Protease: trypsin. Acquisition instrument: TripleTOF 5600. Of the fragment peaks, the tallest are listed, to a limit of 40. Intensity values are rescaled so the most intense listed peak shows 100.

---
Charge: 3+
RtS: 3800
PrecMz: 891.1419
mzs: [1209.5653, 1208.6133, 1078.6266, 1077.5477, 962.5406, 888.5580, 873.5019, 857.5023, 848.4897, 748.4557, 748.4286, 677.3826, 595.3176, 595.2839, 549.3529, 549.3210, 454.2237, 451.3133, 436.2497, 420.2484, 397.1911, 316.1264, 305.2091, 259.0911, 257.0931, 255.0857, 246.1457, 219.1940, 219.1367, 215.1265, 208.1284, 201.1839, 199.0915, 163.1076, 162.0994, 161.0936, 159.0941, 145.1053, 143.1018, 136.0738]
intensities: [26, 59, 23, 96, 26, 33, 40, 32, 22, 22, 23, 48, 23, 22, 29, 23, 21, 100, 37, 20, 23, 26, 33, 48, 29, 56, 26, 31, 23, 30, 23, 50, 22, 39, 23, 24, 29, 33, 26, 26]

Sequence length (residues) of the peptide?
18 residues.

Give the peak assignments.
451.3133 y1 +K(itraq8), 888.5580 y5, 436.2497 b1 +(itraq8)-M, 549.3529 b2 +I, 677.3826 b3 +Q, 748.4286 b4 +A, 962.5406 b6 +VD, 1077.5477 b7 +D, 1208.6133 b8 +M, 136.0738 immonium Y, 305.2091 whole tag

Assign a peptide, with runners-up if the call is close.
(itraq8)-MIQAVDDMLAYDIPNLLK(itraq8) 99%

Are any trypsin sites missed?
It has none.

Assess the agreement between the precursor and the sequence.
Theoretical m/z 891.1601; mass error -20.5 ppm.